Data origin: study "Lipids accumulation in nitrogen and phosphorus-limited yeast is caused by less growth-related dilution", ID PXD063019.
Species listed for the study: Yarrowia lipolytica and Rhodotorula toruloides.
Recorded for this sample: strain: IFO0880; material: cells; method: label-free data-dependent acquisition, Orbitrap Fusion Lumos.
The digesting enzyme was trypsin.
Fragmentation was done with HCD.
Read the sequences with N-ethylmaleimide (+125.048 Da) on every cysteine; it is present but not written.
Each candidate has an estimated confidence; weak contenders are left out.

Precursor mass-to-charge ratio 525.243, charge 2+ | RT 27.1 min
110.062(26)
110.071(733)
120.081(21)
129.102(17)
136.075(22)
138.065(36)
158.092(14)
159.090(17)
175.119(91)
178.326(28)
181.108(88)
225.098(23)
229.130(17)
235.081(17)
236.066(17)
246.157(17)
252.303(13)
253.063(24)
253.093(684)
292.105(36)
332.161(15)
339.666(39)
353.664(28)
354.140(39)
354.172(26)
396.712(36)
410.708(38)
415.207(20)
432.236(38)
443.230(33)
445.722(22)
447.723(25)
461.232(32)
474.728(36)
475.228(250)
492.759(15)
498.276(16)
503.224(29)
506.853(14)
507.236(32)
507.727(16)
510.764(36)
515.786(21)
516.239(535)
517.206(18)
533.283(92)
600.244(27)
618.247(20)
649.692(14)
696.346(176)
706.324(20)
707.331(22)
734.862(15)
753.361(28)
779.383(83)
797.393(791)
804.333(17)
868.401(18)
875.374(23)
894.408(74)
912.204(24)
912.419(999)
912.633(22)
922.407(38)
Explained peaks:
912.42,y7+
797.39,y6+
110.07,Imm-H
253.09,b2+
516.24,prec-H2O++
696.35,y5+
533.28,y4+
175.12,y1+
779.38,y6-H2O+
894.41,y7-H2O+
354.14,b3+
432.24,y3+
600.24,b5-H2O+
875.37,b7+
225.10,a2+
136.08,Imm-Y
618.25,b5+
415.21,y3-NH3+
517.21,b4+
804.33,b6+
159.09,Imm-W
235.08,b2-H2O+
246.16,y2+
229.13,y2-NH3+
158.09,y1-NH3+
Best candidate: HDTYTWAR, 0.99
PTMs: none | Explained intensity: 78% | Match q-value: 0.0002